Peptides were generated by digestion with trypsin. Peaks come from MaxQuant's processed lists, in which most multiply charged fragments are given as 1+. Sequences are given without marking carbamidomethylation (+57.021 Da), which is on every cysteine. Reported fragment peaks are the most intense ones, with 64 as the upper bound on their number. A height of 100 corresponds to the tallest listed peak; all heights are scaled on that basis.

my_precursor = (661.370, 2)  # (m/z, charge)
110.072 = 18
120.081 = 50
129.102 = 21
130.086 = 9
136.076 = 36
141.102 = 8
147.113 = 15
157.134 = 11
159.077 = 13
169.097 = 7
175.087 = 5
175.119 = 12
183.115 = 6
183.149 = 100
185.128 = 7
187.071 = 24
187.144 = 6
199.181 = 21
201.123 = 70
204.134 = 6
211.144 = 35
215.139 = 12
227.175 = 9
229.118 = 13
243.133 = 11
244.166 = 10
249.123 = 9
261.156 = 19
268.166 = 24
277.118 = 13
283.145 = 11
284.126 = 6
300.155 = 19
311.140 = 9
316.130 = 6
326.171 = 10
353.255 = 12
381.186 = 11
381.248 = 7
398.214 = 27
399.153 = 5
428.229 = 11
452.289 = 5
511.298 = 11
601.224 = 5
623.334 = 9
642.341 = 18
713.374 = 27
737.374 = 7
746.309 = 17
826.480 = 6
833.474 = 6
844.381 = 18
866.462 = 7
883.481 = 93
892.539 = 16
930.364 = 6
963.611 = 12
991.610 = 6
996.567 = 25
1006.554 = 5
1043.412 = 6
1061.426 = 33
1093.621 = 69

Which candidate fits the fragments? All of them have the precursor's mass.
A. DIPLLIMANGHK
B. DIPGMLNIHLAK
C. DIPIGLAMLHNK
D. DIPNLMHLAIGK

The answer is C. The b and y ion matches total 6 for A, 5 for B, 11 for C and 6 for D.

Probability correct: 0.99
Fragment matches: 147.113 = y1, 261.156 = y2, 398.214 = y3, 511.298 = y4, 642.341 = y5, 713.374 = y6, 883.481 = y8, 996.567 = y9, 1093.621 = y10, 229.118 = b2, 326.171 = b3, 129.102 = y1-H2O, 130.086 = y1-NH3, 381.186 = y3-NH3, 866.462 = y8-NH3, 201.123 = a2, 268.166 = PIG internal, 381.248 = IPIG internal, 452.289 = PIGLA internal, 110.072 = imm. H